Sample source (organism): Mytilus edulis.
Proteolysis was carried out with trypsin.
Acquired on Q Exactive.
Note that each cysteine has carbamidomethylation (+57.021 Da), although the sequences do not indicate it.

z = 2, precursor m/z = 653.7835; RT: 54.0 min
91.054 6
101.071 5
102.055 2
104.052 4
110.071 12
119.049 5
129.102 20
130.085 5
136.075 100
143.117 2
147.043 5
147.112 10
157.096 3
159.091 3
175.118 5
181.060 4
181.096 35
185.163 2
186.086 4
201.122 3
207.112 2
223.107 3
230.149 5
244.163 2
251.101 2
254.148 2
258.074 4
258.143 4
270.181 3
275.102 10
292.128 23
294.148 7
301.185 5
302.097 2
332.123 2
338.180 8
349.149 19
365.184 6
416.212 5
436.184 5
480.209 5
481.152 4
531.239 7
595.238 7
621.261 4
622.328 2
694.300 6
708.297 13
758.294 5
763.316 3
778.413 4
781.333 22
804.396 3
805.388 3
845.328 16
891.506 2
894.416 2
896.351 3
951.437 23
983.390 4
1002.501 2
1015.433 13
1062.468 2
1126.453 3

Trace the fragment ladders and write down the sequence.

The precursor is at m/z 653.7835, its charge is 2+, and its neutral mass is 1305.552 Da.

y-ion series, C-terminus onward, starting at 19.018 (water plus a proton):
y1 147.112: +128.094 = K
y2 294.148: +147.036 = M(+15.99)
y3 365.184: +71.036 = A
y4 480.209: +115.025 = D
y5 595.238: +115.029 = D
y6 758.294: +163.056 = Y
y7 845.328: +87.034 = S
y9 1015.433: +170.105 = maybe A + V, or G + L/I; order not shown
From the final y ion to the whole peptide (MH+): 291.13 = maybe Q + Y; order not shown

Reading from the N-terminal end, the b series starts at a proton (1.007):
b2 292.128: +291.121 = maybe Q + Y; order not shown
b3 349.149: +57.021 = G

Given the precursor mass, the b ion at 349.149 and the y ion at 845.328 break bonds that are 113.09 apart: L/I

So far the sequence reads [291.121 Da]GLSYDDAM(+15.99)K, with masses in place of the unread parts. Each L may be isoleucine.

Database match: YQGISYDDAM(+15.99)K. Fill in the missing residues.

291.121: YQ, 291.122 by calculation
Total: 1305.555 Da calculated, 1305.552 Da from the precursor.

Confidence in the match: 99%
Explained peaks:
imm Q 101.07
imm M 104.05
y1-H2O 129.10
y1-NH3 130.09
imm Y 136.08
y1 147.11
QG internal 186.09
IS internal 201.12
SY-CO internal 223.11
y2-CH4SO 230.15
SY internal 251.10
GIS internal 258.14
b2-NH3 275.10
b2 292.13
y2 294.15
y3-CH4SO 301.19
DDA internal 302.10
b3-NH3 332.12
b3 349.15
y3 365.18
y4-CH4SO 416.21
y4 480.21
SYDD internal 481.15
y5-CH4SO 531.24
y5 595.24
y6-CH4SO 694.30
y6 758.29
y7-CH4SO 781.33
y7 845.33
y8-CH4SO 894.42
y9-CH4SO 951.44
y9 1015.43